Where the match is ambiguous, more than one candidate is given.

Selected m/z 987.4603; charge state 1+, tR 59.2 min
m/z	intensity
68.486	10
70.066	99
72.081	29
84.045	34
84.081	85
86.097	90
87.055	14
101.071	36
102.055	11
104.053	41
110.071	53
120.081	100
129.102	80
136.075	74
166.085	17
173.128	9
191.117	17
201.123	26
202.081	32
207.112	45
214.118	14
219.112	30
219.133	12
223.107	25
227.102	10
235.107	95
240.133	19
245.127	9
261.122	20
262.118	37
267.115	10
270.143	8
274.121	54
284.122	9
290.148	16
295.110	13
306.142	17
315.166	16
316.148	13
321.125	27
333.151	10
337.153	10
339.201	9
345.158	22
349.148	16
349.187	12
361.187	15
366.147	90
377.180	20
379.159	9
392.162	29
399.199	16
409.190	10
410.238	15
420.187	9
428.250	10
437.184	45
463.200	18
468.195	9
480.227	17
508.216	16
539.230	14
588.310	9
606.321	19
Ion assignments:
219.133 y2
235.107 b2
366.147 b3
437.184 b4
508.216 b5
201.123 y2-H2O
315.166 y3-H2O
207.112 a2
409.190 a4
480.227 a5
274.121 int MAA
290.148 int AAF
349.148 int FNS
420.187 int AFNS
86.097 immonium L/I
87.055 immonium N
104.053 immonium M
120.081 immonium F
136.075 immonium Y
Best match: AYMAAFNSI
Reliability: confident, 98%
Could also be: none in contention
Molecular formula: C45H66N10O13S; Monoisotopic mass: 986.4532 Da; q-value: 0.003; Protein: Sideroflexin-4 (SFXN4, Q6P4A7); Taxon: Homo sapiens; Neutral mass: 986.453 Da

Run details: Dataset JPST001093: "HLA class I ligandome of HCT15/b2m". In terms of species, the sample is from Homo sapiens. No digest: the peptides were measured without adding a protease. For these measurements the instrument was Q Exactive.